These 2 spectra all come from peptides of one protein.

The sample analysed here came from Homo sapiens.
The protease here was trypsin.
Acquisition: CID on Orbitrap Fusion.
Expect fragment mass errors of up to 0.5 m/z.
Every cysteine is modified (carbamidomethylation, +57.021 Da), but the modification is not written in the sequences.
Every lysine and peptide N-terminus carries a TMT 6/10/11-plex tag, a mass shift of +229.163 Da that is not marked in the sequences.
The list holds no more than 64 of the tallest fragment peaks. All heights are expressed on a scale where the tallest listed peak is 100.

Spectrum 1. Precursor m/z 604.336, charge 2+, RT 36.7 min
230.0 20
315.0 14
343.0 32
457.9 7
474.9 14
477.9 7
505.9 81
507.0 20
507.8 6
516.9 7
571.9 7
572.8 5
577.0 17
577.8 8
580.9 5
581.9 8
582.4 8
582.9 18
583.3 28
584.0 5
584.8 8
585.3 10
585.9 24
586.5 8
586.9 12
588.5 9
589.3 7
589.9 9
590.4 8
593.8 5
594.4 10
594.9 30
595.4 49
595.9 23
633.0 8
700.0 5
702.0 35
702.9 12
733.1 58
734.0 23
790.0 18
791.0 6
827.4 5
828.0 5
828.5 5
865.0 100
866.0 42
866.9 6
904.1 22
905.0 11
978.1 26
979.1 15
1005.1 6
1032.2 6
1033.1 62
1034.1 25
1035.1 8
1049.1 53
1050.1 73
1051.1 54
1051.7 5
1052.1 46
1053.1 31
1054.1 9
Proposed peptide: LYVQGNER
Posterior probability: 95%
Marked peaks:
230.0 20 n/a
315.0 14 a1
343.0 32 b1
457.9 7 y4-NH3
474.9 14 y4
477.9 7 a2
505.9 81 b2
507.0 20 b2 iso1
507.8 6 n/a
516.9 7 n/a
571.9 7 n/a
572.8 5 n/a
577.0 17 a3
577.8 8 n/a
580.9 5 n/a
581.9 8 n/a
582.4 8 n/a
582.9 18 n/a
583.3 28 n/a
584.0 5 n/a
584.8 8 y5-H2O
585.3 10 n/a
585.9 24 y5-NH3
586.5 8 n/a
586.9 12 n/a
588.5 9 n/a
589.3 7 n/a
589.9 9 n/a
590.4 8 n/a
593.8 5 n/a
594.4 10 n/a
594.9 30 n/a
595.4 49 precursor-H2O++
595.9 23 n/a
633.0 8 n/a
700.0 5 n/a
702.0 35 y6
702.9 12 y6 iso1
733.1 58 b4
734.0 23 b4 iso1
790.0 18 b5
791.0 6 b5 iso1
827.4 5 n/a
828.0 5 n/a
828.5 5 n/a
865.0 100 y7
866.0 42 y7 iso1
866.9 6 n/a
904.1 22 b6
905.0 11 b6 iso1
978.1 26 n/a
979.1 15 n/a
1005.1 6 a7
1032.2 6 n/a
1033.1 62 b7
1034.1 25 b7 iso1
1035.1 8 n/a
1049.1 53 n/a
1050.1 73 n/a
1051.1 54 n/a
1051.7 5 n/a
1052.1 46 n/a
1053.1 31 n/a
1054.1 9 n/a

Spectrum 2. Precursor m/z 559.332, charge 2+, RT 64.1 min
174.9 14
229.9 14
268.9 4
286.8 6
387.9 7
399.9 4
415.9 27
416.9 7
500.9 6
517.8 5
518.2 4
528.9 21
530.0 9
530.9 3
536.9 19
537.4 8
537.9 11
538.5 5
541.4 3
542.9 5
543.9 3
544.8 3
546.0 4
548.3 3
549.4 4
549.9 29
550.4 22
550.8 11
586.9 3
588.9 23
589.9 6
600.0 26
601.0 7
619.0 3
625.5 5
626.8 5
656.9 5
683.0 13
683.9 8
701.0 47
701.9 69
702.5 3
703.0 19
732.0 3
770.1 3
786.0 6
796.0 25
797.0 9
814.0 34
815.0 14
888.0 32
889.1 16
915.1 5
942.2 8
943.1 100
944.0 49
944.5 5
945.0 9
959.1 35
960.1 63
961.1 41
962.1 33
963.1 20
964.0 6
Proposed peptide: WLATIER
Posterior probability: 95%
Marked peaks:
174.9 14 y1
229.9 14 n/a
268.9 4 n/a
286.8 6 y2-NH3
387.9 7 a1
399.9 4 y3-NH3
415.9 27 b1
416.9 7 n/a
500.9 6 n/a
517.8 5 y4
518.2 4 n/a
528.9 21 b2
530.0 9 b2 iso1
530.9 3 n/a
536.9 19 n/a
537.4 8 n/a
537.9 11 n/a
538.5 5 n/a
541.4 3 n/a
542.9 5 n/a
543.9 3 n/a
544.8 3 n/a
546.0 4 n/a
548.3 3 n/a
549.4 4 n/a
549.9 29 precursor-H2O++
550.4 22 n/a
550.8 11 n/a
586.9 3 n/a
588.9 23 y5
589.9 6 y5 iso1
600.0 26 b3
601.0 7 b3 iso1
619.0 3 n/a
625.5 5 n/a
626.8 5 n/a
656.9 5 n/a
683.0 13 b4-H2O
683.9 8 n/a
701.0 47 b4
701.9 69 y6
702.5 3 n/a
703.0 19 n/a
732.0 3 n/a
770.1 3 n/a
786.0 6 n/a
796.0 25 b5-H2O
797.0 9 b5-H2O iso1
814.0 34 b5
815.0 14 b5 iso1
888.0 32 n/a
889.1 16 n/a
915.1 5 n/a
942.2 8 n/a
943.1 100 b6
944.0 49 b6 iso1
944.5 5 n/a
945.0 9 n/a
959.1 35 n/a
960.1 63 n/a
961.1 41 n/a
962.1 33 n/a
963.1 20 n/a
964.0 6 n/a

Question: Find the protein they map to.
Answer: Collagen alpha-1(IV) chain (COL4A1, P02462).